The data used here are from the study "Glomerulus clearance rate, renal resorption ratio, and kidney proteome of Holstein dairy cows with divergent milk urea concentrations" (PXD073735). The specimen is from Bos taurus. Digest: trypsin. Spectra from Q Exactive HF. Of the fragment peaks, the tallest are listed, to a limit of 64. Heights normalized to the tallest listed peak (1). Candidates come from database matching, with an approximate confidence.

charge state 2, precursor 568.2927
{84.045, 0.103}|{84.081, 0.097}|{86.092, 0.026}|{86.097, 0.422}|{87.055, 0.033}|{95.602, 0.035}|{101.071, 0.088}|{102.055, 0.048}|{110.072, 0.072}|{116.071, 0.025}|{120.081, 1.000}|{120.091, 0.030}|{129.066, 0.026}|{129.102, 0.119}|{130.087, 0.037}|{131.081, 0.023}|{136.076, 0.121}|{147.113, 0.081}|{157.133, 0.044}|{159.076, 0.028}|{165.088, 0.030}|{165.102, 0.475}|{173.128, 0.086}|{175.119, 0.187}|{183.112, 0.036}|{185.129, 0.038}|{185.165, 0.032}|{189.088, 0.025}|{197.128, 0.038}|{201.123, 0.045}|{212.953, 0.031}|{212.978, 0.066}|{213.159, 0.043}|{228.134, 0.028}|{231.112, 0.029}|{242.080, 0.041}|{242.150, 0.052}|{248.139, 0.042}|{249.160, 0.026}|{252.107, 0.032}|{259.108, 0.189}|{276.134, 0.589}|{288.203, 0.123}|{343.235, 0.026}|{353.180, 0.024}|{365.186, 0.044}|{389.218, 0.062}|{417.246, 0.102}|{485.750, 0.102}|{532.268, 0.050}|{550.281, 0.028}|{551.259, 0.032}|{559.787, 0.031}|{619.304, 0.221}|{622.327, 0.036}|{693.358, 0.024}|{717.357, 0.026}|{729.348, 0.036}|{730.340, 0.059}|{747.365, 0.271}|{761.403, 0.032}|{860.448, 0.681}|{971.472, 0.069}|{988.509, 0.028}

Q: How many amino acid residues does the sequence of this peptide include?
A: Number of residues: 9.

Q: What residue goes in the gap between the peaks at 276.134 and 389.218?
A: Taking the difference yields 113.084, in agreement with leucine or isoleucine (L/I), residue mass 113.084.

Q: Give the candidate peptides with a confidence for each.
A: {"FQLQSDQ[+0.9840]LR": 0.99}

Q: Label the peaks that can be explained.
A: imm. Q-NH3 = 84.045, imm. L/I = 86.097, imm. Q = 101.071, imm. F = 120.081, y1+ = 175.119, int QL = 242.150, a2+ = 248.139, b2-NH3+ = 259.108, b2+ = 276.134, y2+ = 288.203, b3+ = 389.218, y3+ = 417.246, y8-H2O++ = 485.750, y4+ = 532.268, y5+ = 619.304, y6-H2O+ = 729.348, y6-NH3+ = 730.340, y6+ = 747.365, y7+ = 860.448, y8-NH3+ = 971.472, y8+ = 988.509

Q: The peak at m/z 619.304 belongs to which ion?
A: m/z 619.304: y5+, the last 5 residues (SDQLR), charge 1+.

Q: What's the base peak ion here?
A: m/z 120.081 is labelled imm. F, which refers to the immonium ion of phenylalanine.

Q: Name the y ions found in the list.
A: y1, y2, y3, y4, y5, y6, y7 and y8.